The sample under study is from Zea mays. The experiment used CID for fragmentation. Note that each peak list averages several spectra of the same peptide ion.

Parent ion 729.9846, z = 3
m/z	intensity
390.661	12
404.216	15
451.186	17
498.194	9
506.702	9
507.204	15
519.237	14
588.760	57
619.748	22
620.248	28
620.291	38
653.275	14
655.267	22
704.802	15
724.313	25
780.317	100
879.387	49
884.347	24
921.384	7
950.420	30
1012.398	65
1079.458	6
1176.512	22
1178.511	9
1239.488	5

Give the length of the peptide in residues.
Peptide length = 20 residues.

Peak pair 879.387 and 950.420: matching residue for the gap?
The separation is 71.033, consistent with alanine (A) at residue mass 71.037.

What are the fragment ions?
* 390.661 = y7^2
* 404.216 = y4
* 498.194 = b9-NH3^2
* 506.702 = b9^2
* 519.237 = y5
* 588.760 = y11^2
* 619.748 = b11^2
* 620.248 = b11^2 M+1
* 620.291 = y6
* 653.275 = b6
* 655.267 = b12^2
* 704.802 = b13^2
* 724.313 = b7
* 780.317 = y7
* 879.387 = y8
* 884.347 = b8
* 950.420 = y9
* 1012.398 = b9
* 1079.458 = y10
* 1176.512 = y11

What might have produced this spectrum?
1. DTVEHAAC[+57.0215]QPEAVC[+57.0215]TDGTAR - confident, 99%

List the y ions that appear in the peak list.
y4, y5, y6, y7, y8, y9, y10 and y11.

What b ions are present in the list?
b6, b7, b8, b9, b11, b12 and b13.

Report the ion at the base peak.
The peak at m/z 780.317 is y7: the last 7 residues (CTDGTAR), charge 1+.